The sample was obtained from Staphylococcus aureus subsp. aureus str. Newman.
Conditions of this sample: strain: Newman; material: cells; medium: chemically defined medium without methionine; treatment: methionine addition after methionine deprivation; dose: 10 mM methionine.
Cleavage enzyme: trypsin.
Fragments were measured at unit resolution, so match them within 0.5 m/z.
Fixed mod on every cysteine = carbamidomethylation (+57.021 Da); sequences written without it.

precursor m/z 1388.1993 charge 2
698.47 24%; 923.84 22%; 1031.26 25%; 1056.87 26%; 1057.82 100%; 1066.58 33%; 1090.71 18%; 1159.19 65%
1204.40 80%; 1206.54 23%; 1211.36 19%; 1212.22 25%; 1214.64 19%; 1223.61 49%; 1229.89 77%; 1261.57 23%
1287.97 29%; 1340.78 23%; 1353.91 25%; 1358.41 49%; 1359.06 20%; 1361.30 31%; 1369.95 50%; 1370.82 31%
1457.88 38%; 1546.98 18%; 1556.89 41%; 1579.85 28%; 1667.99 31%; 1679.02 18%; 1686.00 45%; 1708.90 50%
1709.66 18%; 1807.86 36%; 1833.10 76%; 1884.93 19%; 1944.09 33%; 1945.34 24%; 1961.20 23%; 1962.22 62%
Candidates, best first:
1. SLEEGQAVEFEVVEGDR(+10.01)GPQAANVVK(+8.01) (99%)
Modifications: a heavy SILAC label on R17 and a heavy SILAC label on K26; Calculated mass: 2774.3842 Da; Error: -0.0 ppm; Explained intensity: 54%; Backbone bonds with an ion: 14 of 25; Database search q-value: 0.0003; Protein: Cold shock protein CspA (cspA, Q7A2R8); Residues whose order the peaks leave open: S1-E3, G5-Q6, G15-D16, G18-N23, V24-K26
Ions assigned:
698.47 24% [b7-NH3]; 923.84 22% [?]; 1031.26 25% [y19^2+]; 1056.87 26% [?]; 1057.82 100% [y10]; 1066.58 33% [y20^2+]; 1090.71 18% [b10]; 1159.19 65% [y22^2+]
1204.40 80% [?]; 1206.54 23% [?]; 1211.36 19% [?]; 1212.22 25% [b23^2+]; 1214.64 19% [y23-H2O^2+]; 1223.61 49% [y23^2+]; 1229.89 77% [y12]; 1261.57 23% [?]
1287.97 29% [?]; 1340.78 23% [y13-H2O]; 1353.91 25% [?]; 1358.41 49% [?]; 1359.06 20% [y13]; 1361.30 31% [?]; 1369.95 50% [?]; 1370.82 31% [?]
1457.88 38% [y14]; 1546.98 18% [b14]; 1556.89 41% [y15]; 1579.85 28% [?]; 1667.99 31% [?]; 1679.02 18% [?]; 1686.00 45% [y16]; 1708.90 50% [?]
1709.66 18% [?]; 1807.86 36% [?]; 1833.10 76% [y17]; 1884.93 19% [b17]; 1944.09 33% [?]; 1945.34 24% [?]; 1961.20 23% [?]; 1962.22 62% [y18]